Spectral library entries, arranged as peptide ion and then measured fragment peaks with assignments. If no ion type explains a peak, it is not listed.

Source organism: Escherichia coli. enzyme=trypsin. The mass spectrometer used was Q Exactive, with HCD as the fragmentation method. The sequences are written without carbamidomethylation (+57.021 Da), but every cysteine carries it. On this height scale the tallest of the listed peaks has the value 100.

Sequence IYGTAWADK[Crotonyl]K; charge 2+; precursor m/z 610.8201
129.10	31.1 y1-18
130.09	9.0 y1-17
136.08	100.0 immonium Y
147.11	15.8 y1
159.08	2.8 int GT
159.09	7.7 immonium W
221.09	2.7 int YG
249.16	64.1 a2
277.15	14.1 b2
304.13	3.2 int YGT-18
312.16	3.5 int DK[Crotonyl]
322.14	2.7 int YGT
325.22	2.5 y2-18
334.18	3.5 b3
343.23	50.5 y2
383.19	3.2 int ADK[Crotonyl]
458.26	18.0 y3
463.74	3.6 y8-18^2
529.30	22.8 y4
697.37	2.6 y5-18
715.38	21.0 y5
786.42	17.7 y6
926.47	9.7 y8-18
944.48	44.3 y8
1107.55	18.3 y9
Certainty: 99%

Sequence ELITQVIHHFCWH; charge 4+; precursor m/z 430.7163
101.07	8.6 immonium Q
102.06	6.4 a1
110.07	100.0 immonium H
120.08	20.2 immonium F
156.08	79.6 y1
159.09	10.4 immonium W
212.10	6.7 int TQ-18
215.14	27.1 a2
225.12	8.6 b2-18
230.11	32.3 int TQ
243.13	5.7 b2
251.15	11.6 int IH
275.13	9.3 int HH
285.13	6.5 int HF
329.18	8.2 int TQV
342.16	14.0 y2
350.22	7.1 int VIH
393.66	20.0 y5^2
462.19	38.8 y6^2
502.19	15.4 y3
518.73	9.3 y7^2
568.27	22.0 y8^2
623.78	18.2 y9-17^2
631.25	7.5 y4-18
649.25	23.9 y4
682.82	10.2 y10^2
786.32	26.7 y5
923.37	11.0 y6
1036.45	4.6 y7
Certainty: 99%

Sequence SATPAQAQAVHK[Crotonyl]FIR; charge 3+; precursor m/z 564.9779
101.07	37.0 immonium Q
110.07	70.0 immonium H
120.08	42.9 immonium F
131.08	100.0 a2
141.10	45.5 int PA-28
159.08	99.2 b2
169.10	40.3 int PA
171.11	20.5 int AV
173.09	12.8 int AT
175.12	72.2 y1
199.11	13.5 int TP
200.10	42.5 int AQ
260.12	32.8 b3
271.14	18.6 int AQA
288.20	15.8 y2
297.16	61.4 int PAQ
368.19	19.1 int PAQA
384.73	39.8 y5^2
435.27	35.2 y3
478.61	63.0 y12^3
525.30	20.8 y8-17^2
569.33	49.8 y9^2
624.85	69.6 y10-17^2
631.39	48.4 y4
633.36	32.9 y10^2
668.88	74.1 y11^2
708.89	12.7 y12-17^2
717.40	66.5 y12^2
768.45	95.3 y5
867.52	45.7 y6
938.56	54.8 y7
1066.61	45.3 y8
1137.66	51.3 y9
Certainty: 99%

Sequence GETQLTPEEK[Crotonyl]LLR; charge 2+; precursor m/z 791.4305
101.07	7.9 immonium Q
102.06	3.0 immonium E
159.08	8.3 a2
175.12	21.6 y1
187.07	22.1 b2
197.13	3.8 int LT-18
212.10	8.0 int TQ-18
214.15	4.0 int QL-28
215.14	4.1 int LT
230.11	32.7 int TQ
242.15	4.5 int QL
270.11	9.9 b3-18
288.12	10.7 b3
288.20	4.3 y2
298.18	3.0 int EK[Crotonyl]-28
325.19	4.4 int TQL-18
326.17	3.9 int EK[Crotonyl]
343.20	8.0 int TQL
398.17	8.5 b4-18
401.29	3.1 y3
416.18	4.6 b4
476.78	6.5 y7^2
501.27	4.5 a5
511.25	3.1 b5-18
512.23	3.5 b5-17
529.26	3.5 b5
552.27	3.1 int PEEK[Crotonyl]
597.41	4.8 y4
612.30	6.0 b6-18
613.29	3.4 b6-17
726.45	7.8 y5
855.50	3.6 y6
952.55	100.0 y7
1053.59	50.0 y8
1166.68	23.8 y9
Certainty: 99%